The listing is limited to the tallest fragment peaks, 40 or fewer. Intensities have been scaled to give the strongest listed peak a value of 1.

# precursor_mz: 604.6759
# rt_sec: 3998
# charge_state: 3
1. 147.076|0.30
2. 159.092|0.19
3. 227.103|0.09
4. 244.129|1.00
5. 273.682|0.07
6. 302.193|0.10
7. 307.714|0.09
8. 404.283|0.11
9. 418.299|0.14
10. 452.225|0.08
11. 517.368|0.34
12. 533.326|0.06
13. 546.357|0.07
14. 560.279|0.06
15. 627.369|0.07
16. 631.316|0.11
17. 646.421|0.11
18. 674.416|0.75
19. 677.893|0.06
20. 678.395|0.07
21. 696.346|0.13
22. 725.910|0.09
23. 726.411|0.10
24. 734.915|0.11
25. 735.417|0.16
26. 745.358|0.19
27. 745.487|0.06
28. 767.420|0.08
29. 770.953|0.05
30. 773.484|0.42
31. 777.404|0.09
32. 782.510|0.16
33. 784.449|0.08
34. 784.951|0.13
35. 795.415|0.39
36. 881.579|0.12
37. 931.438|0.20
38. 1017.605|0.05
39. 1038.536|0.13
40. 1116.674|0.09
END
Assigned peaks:
517.368 b2
931.438 y7
745.358 y6
159.092 imm(W)
782.510 b5
881.579 b6
404.283 b1
631.316 y5
560.279 y4
Putative peptide: (+304.21)-VLPPAVWNAEQQR
Confidence: 0.99
Mass error: +2.4 ppm | Organism: Mus musculus | Termini: one end was not made by the enzyme

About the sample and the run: Sample source (organism): Mus musculus. Proteins were digested with trypsin. Fragmentation was done with HCD.